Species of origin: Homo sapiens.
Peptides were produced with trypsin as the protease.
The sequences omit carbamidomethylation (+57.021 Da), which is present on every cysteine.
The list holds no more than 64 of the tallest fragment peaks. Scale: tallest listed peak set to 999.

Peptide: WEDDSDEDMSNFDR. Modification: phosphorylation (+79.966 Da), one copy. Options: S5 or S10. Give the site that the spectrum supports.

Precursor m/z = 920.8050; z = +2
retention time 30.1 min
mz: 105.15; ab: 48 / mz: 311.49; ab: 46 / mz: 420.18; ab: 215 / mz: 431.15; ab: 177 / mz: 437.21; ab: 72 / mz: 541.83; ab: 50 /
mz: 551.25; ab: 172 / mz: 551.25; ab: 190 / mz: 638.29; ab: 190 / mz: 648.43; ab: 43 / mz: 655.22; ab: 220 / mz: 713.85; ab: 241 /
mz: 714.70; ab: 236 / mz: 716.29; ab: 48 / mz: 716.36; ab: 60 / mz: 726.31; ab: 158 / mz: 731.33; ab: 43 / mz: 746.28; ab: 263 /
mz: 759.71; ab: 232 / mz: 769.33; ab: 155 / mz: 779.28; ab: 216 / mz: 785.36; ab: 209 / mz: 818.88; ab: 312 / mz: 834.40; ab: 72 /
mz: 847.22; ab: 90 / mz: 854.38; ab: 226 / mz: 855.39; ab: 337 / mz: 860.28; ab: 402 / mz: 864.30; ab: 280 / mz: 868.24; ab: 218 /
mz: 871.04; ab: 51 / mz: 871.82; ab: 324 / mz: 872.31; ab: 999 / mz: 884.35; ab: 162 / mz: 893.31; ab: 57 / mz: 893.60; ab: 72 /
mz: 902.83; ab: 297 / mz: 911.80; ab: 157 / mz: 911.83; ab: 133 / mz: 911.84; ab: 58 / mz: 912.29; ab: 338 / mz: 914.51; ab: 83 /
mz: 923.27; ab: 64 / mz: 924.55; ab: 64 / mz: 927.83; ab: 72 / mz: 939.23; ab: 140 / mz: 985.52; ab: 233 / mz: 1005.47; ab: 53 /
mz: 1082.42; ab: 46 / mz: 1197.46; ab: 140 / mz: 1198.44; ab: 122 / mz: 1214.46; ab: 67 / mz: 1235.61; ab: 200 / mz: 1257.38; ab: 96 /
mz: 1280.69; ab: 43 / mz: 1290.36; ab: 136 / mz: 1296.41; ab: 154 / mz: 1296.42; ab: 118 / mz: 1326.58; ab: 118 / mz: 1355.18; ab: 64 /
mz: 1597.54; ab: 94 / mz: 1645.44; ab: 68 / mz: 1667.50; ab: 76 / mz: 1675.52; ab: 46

S5 accounts for y5 at 638.29, y6 at 769.33 and y7 at 884.35, which S10 cannot do. It is on S5, making the peptide WEDDS(+79.97)DEDMSNFDR.

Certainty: 0.99
Explained peaks: 420.18 (y3-NH3) | 431.15 (b3) | 437.21 (y3) | 551.25 (y4) | 638.29 (y5) | 769.33 (y6) | 871.82 (p-H3PO4++) | 884.35 (y7) | 911.80 (p-H2O++) | 912.29 (p-NH3++) | 939.23 (b7-H2O) | 1197.46 (y10-H3PO4) | 1290.36 (b10)